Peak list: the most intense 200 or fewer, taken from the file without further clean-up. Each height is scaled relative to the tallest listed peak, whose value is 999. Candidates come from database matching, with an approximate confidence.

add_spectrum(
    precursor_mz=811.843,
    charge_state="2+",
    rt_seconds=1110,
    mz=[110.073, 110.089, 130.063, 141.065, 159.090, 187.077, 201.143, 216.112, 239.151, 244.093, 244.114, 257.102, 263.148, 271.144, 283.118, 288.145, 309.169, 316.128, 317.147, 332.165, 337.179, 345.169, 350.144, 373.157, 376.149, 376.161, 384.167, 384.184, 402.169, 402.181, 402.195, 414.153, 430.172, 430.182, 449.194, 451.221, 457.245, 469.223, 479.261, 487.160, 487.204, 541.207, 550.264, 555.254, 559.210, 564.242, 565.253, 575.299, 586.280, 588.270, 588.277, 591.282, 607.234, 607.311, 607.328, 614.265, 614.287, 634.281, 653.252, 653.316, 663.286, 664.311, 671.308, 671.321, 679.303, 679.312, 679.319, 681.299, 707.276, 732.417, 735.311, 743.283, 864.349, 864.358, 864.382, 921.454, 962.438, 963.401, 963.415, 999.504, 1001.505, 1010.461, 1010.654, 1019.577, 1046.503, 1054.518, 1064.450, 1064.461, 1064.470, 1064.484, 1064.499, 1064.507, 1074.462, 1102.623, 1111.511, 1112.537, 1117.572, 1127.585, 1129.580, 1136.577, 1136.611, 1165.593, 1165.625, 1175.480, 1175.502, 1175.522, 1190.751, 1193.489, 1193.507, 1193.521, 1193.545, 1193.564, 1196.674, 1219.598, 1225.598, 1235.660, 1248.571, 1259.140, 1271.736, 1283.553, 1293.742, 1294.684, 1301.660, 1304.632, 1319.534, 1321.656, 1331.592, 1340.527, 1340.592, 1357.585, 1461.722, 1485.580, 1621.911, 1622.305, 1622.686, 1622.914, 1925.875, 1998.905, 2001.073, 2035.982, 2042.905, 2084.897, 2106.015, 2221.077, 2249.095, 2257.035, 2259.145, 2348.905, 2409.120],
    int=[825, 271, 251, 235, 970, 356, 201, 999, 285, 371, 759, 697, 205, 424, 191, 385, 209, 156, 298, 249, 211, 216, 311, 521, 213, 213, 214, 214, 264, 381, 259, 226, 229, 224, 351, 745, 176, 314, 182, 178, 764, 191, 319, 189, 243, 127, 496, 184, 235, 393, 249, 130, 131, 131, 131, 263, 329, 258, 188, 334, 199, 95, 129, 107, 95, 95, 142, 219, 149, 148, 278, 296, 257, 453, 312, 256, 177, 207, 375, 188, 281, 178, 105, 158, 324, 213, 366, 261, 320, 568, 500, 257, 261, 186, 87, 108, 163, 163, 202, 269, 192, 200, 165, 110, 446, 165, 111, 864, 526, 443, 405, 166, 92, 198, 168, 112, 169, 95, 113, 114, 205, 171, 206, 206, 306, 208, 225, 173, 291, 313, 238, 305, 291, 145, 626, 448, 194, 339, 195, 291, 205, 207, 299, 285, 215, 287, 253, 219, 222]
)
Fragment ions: 110.073 [immonium H], 159.090 [immonium W], 187.077 [b2], 244.093 [b3], 332.165 [PAY internal], 373.157 [EGW internal], 376.149 [VEM[+15.9949] internal], 402.181 [a4], 430.172 [b4], 451.221 [y4], 469.223 [HPAY internal], 541.207 [b5-H2O], 559.210 [b5], 588.270 [y10-H2O++], 588.277 [y5], 671.321 [y6-CH4SO], 681.299 [y11-H2O++], 735.311 [y6], 864.358 [y7], 963.415 [y8], 1064.470 [y9], 1175.502 [y10-H2O], 1193.521 [y10], 1340.527 [b12], 1485.580 [b13-H2O], 1622.686 [p]
Proposed peptide: GEGWETVEM[+15.9949]HPAYT, 0.99
Molecular formula: C71H99N17O25S; Monoisotopic mass: 1621.6719 Da; Backbone bonds with an ion: 10 of 13; Protein match: Nucleobindin-1 (NUCB1, Q02818); Protein positions: 330-343; Protein's organism: Homo sapiens; Order not shown by the fragments: G1-E2, P11-A12, Y13-T14

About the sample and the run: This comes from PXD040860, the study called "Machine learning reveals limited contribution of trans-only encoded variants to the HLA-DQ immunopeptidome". Sample: Homo sapiens. Enzyme: none (no digestion step). Instrument for these spectra: TripleTOF 5600.